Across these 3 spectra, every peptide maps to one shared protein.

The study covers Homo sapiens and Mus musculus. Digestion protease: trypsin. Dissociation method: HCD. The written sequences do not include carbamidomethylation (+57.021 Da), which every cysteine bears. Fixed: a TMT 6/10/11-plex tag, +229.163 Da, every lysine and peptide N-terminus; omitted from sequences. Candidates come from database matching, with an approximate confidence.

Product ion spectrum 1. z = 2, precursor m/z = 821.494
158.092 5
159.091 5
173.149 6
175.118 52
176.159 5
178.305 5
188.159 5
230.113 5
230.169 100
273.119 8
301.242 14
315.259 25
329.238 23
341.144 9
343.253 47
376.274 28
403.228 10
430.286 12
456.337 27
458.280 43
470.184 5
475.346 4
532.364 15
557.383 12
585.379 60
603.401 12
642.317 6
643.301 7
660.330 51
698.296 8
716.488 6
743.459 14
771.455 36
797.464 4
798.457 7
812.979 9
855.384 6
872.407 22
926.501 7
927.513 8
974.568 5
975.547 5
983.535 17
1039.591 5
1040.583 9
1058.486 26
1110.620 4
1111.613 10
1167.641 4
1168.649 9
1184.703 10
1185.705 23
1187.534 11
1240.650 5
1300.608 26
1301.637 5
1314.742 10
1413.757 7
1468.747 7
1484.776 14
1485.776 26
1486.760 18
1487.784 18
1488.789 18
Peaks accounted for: 230.169 cleaved tag, 458.280 b2, 376.274 y1, 329.238 b1, 532.364 y3, 301.242 a1, 603.401 y4, 430.286 a2, 1184.703 y9, 812.979 precursor-NH3++, 926.501 b6, 716.488 y5, 974.568 y7, 1039.591 b7, 797.464 b5, 1167.641 b9, 1110.620 b8, 475.346 y2
Ranking:
1. VEPLEELAGVK, probability 99%
Further peaks fit a co-eluting peptide: LLEWPDQELDR, 2+, precursor 821.94. Ions: 175.118 y1, 403.228 y3, 456.337 b2, 585.379 b3, 660.330 y5, 771.455 b4, 872.407 y7, 983.535 b6, 1058.486 y8, 1187.534 y9, 1300.608 y10, 1468.747 b10

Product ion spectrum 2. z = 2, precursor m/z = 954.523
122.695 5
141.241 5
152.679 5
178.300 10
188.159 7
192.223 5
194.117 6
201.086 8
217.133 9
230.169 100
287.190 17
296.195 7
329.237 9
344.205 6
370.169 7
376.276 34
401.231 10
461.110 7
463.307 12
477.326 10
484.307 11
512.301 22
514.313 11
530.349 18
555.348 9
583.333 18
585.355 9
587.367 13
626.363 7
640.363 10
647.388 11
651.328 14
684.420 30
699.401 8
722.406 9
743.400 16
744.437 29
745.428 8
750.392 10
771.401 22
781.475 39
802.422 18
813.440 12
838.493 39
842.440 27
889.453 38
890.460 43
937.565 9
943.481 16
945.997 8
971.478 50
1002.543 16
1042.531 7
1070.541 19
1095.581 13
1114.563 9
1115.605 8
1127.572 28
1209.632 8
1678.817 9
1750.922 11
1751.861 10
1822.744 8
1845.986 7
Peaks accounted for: 230.169 cleaved tag, 971.478 b8, 781.475 y6, 838.493 y7, 376.276 y1, 684.420 y5, 1127.572 b10, 842.440 b7, 512.301 b3, 771.401 b6, 1070.541 b9, 583.333 b4, 530.349 y3, 802.422 y15-H2O++, 287.190 b1, 743.400 a6, 943.481 a8, 587.367 y4, 484.307 a3, 640.363 b5, 937.565 y8, 945.997 precursor-NH3++, 201.086 AE internal
Ranking:
1. GPQAGMAEVGPPGPGK, probability 99%

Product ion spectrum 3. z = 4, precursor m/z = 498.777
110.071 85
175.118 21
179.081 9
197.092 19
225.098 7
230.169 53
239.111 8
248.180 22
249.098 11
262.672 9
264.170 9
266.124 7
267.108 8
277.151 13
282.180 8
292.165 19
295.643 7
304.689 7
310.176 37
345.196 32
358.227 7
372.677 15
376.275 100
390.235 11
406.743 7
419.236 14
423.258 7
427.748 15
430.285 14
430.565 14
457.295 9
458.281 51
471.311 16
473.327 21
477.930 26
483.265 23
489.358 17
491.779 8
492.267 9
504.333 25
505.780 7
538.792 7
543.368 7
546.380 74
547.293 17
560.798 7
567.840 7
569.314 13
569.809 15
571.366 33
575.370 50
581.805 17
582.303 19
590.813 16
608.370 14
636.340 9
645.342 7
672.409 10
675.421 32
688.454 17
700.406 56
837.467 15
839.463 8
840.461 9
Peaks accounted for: 376.275 y1, 110.071 imm H, 546.380 y3, 700.406 b4, 230.169 cleaved tag, 458.281 b2, 571.366 b3, 345.196 b1, 675.421 y4, 483.265 b6++, 582.303 b8-NH3++, 547.293 b7++, 489.358 y2, 581.805 b8-H2O++, 590.813 b8++, 569.809 y8-NH3++, 837.467 b5, 430.285 a2, 419.236 b5++, 569.314 y8-H2O++, 249.098 EH-H2O internal, 672.409 a4, 239.111 EH-CO internal, 267.108 EH internal, 505.780 y7-NH3++, 266.124 HQ internal, 406.743 y5++, 543.368 a3, 225.098 SH internal
Ranking:
1. DLLEHQQSHEGLK, probability 99%

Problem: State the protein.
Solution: Zinc finger protein 646 (Zfp646, Q6NV66, Mus musculus).